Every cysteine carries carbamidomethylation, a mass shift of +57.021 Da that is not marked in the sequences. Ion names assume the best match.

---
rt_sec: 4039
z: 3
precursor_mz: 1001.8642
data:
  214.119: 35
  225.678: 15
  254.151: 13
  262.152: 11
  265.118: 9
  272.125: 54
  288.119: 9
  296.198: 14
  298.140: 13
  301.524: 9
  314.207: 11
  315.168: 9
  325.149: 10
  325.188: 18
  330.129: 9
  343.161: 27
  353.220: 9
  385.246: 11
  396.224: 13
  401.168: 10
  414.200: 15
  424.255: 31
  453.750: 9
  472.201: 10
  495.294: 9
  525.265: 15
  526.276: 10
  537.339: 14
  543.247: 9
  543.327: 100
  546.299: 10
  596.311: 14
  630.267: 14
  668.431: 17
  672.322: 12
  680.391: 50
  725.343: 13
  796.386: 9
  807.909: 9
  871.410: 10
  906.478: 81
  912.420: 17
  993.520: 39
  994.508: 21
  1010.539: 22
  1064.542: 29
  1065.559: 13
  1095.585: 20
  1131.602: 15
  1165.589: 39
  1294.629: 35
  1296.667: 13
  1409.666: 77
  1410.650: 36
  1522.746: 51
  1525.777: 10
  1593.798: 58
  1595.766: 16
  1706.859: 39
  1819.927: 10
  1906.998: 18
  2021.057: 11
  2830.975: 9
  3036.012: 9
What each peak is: 262.152 [y2], 543.327 [y5], 680.391 [y6], 906.478 [y8], 453.750 [y8^2], 993.520 [y9], 1064.542 [y10], 1165.589 [y11], 1294.629 [y12], 1409.666 [y13], 1522.746 [y14], 1593.798 [y15], 1706.859 [y16], 1819.927 [y17], 1906.998 [y18], 1010.539 [y19^2], 1095.585 [y21^2], 214.119 [b3], 343.161 [b4], 414.200 [b5], 543.247 [b6], 630.267 [b7], 871.410 [b10], 325.149 [b4-H2O], 725.343 [b8-H2O], 796.386 [b9-H2O], 315.168 [a4], 272.125 [internal AAE], 288.119 [internal AES], 296.198 [internal ILS-H2O], 314.207 [internal ILS], 330.129 [internal EAE], 385.246 [internal SLLA], 401.168 [internal AEAE]
Best candidate: AAAEAESLAGILSLLAIDETASPEHPALSR
Conf.: near certain
Modified residues: none; Explained intensity: 70%; Bonds covered: 22 of 29; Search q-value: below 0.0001; Measured neutral mass: 3002.571 Da; Residues whose order the peaks leave open: L8-A9, P23-E24, P26-L28, S29-R30

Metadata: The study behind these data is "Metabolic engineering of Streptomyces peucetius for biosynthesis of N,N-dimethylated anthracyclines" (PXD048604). The sample originates from Streptomyces peucetius subsp. caesius. Proteins were cut into peptides with trypsin. Precursors were fragmented using HCD; instrument: Q Exactive HF.